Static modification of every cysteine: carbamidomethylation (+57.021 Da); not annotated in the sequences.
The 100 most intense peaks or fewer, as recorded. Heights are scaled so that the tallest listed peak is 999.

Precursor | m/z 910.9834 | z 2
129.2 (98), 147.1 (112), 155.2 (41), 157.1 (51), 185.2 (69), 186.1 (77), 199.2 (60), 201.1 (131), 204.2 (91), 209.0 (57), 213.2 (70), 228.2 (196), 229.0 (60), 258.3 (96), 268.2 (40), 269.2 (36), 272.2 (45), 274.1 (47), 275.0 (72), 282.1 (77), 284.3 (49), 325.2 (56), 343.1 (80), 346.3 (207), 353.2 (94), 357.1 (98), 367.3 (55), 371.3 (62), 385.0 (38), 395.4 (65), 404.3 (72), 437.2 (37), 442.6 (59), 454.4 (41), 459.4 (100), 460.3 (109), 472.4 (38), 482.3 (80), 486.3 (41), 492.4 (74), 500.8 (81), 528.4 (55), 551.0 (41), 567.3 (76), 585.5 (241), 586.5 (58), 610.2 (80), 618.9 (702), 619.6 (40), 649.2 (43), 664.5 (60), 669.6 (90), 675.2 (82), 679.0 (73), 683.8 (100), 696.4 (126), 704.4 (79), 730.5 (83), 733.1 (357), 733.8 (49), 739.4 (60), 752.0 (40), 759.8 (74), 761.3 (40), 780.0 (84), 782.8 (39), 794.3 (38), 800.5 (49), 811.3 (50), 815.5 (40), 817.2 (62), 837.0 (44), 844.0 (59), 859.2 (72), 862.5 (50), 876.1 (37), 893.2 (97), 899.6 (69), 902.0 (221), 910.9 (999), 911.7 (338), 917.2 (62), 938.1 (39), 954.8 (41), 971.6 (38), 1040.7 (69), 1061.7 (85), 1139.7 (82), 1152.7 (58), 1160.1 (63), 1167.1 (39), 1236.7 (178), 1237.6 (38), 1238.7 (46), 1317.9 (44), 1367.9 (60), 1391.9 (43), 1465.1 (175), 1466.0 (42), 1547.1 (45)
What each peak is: 147.1 (y1 +K), 204.2 (y2 +G), 346.3 (y4 +AA), 459.4 (y5 +L), 669.6 (y7 +PI), 782.8 (y8 +L), 1139.7 (y12), 1236.7 (y13 +P), 618.9 (y13 2+), 1367.9 (y14 +M), 1465.1 (y15 +P), 733.1 (y15 2+), 157.1 (b2 +VG), 228.2 (b3 +A), 357.1 (b4 +E), 454.4 (b5 +P), 585.5 (b6 +M), 739.4 (b8 +PG), 1152.7 (b12), 1547.1 (b16), 186.1 (y2-H2O), 258.3 (y3-NH3), 567.3 (b6-H2O), 664.5 (b7-H2O), 129.2 (a2 or y1-H2O), 902.0 (precursor-H2O 2+), 586.5 (b6 M+1), 1237.6 (y13 M+1), 1466.0 (y15 M+1)
Candidates, best first: {"VGAEPMPGNGELPILAAGK": "confident, 99%"}
Chemical formula: C80H133N21O25S | Theoretical neutral mass: 1819.9502 Da | Observed mass: 1819.952 Da

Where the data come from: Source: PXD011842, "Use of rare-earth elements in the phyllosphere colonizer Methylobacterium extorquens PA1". Species of origin: Methylorubrum extorquens PA1. The sample: strain: PA1; material: bacterial cells. The protease used was trypsin. Run on Orbitrap Fusion, fragmented with HCD. Fragment tolerance: 0.5 m/z.